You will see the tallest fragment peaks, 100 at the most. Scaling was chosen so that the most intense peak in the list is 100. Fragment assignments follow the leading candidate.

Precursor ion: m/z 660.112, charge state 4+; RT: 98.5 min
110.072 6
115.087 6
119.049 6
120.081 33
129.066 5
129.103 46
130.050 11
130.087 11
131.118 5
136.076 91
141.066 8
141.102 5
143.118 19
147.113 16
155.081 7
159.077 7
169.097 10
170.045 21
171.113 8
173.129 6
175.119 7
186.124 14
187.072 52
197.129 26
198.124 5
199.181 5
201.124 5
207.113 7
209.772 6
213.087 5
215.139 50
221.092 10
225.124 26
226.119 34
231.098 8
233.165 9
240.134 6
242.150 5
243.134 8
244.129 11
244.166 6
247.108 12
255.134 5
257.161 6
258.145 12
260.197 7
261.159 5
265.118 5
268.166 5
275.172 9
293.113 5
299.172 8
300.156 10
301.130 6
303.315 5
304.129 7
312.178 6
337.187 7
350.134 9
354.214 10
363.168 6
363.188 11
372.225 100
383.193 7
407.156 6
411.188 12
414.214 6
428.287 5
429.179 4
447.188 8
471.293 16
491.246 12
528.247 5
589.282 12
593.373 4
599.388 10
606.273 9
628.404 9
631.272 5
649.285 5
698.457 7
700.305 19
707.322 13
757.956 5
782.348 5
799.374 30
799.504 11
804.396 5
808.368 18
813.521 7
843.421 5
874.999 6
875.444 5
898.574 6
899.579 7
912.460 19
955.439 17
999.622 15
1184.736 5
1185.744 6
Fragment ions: y3 = 372.23 | imm. Y = 136.08 | a2 = 215.14 | y1-H2O = 129.10 | b2-H2O = 225.12 | y4 = 471.29 | y1 = 147.11 | y9 = 999.62 | b4-H2O = 411.19 | y2-NH3 = 258.15 | y1-NH3 = 130.09 | y7 = 799.50 | y3-H2O = 354.21 | b3 = 300.16 | y5 = 599.39 | internal-GEY = 350.13 | y2 = 275.17 | b2 = 243.13 | internal-GLQ = 299.17 | y6 = 698.46 | y8 13C = 899.58 | internal-GEYG = 407.16 | internal-QAY = 363.17 | y10 13C = 1185.74 | y8 = 898.57 | y2-H2O = 257.16 | b6-H2O = 631.27 | y10 = 1184.74 | internal-VTVK = 428.29 | b6 = 649.29
Top candidate: ELGEYGLQAYTEVK[+57.0215]TVTVKVPQK
Estimated confidence: leaning, 70%
Other candidates: none of these (doubtful, 30%)

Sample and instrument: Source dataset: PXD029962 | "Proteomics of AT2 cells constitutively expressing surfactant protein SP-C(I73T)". The sample originates from Mus musculus. Recorded for this sample: strain: C57BL/6J; material: isolated lung alveolar type 2 cells; genotype: wild type (WT/CreERT). The peptides come from proteins digested with trypsin. Acquired on Q Exactive HF with HCD.